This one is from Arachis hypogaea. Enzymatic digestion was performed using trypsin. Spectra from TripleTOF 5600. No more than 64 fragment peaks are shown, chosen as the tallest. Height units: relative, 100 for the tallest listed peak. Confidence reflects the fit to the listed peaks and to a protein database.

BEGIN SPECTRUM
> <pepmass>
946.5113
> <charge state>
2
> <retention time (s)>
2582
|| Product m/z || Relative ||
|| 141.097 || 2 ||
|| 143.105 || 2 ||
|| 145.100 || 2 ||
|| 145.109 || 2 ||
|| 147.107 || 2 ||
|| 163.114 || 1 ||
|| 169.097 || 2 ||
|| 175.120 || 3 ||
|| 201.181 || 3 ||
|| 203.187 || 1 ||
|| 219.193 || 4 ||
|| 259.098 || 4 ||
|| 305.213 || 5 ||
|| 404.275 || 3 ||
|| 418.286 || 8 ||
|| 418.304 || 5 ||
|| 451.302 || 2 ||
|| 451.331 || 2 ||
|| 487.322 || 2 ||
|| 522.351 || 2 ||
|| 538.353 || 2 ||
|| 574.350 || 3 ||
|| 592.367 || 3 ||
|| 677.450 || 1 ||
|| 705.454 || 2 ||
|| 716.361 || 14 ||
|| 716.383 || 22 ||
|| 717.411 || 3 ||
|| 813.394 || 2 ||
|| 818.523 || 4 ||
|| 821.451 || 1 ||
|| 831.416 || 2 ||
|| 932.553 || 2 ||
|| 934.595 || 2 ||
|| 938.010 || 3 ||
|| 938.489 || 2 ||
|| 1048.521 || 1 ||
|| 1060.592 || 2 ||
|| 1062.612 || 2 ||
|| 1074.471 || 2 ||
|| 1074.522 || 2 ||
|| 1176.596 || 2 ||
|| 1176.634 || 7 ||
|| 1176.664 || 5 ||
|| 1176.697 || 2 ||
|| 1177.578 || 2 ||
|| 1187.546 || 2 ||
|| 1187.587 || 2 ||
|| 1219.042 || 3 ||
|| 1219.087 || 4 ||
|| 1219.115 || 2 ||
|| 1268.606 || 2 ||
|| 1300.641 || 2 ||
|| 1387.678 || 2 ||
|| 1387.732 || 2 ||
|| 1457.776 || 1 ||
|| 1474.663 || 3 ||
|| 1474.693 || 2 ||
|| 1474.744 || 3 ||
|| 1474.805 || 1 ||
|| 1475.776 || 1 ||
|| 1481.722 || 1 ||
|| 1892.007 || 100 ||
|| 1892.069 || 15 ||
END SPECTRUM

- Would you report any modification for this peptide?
  Yes, namely an iTRAQ 8-plex tag on the N-terminus.

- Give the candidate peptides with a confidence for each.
  [iTRAQ8plex]-LSSLLNEDPAIMER
ID confidence: 99%

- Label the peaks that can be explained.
  716.383: y6, 1176.634: b8, 418.304: b1, 305.213: cleaved tag, 818.523: b5, 175.120: y1, 938.010: p-17^2+, 592.367: b3, 574.350: b3-18, 1474.744: y13, 1300.641: y11, 1187.587: y10, 1387.678: y12, 1074.471: y9, 813.394: y7-18, 831.416: y7, 932.553: b6, 705.454: b4, 487.322: b2-18, 677.450: a4

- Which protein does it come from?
  Dynamin-type G domain-containing protein (Ahy_A03g012897, A0A445DUF4), residues 572 to 585; number of other genes with the same peptide: 1.

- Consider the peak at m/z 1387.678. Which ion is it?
  The m/z 1387.678 peak is y12, meaning the last 12 residues (SLLNEDPAIMER), charge 1+.

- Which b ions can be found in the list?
  b1, b3, b4, b5, b6 and b8.

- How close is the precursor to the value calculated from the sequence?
  m/z calculated: 946.5087. Resulting error: +2.8 ppm.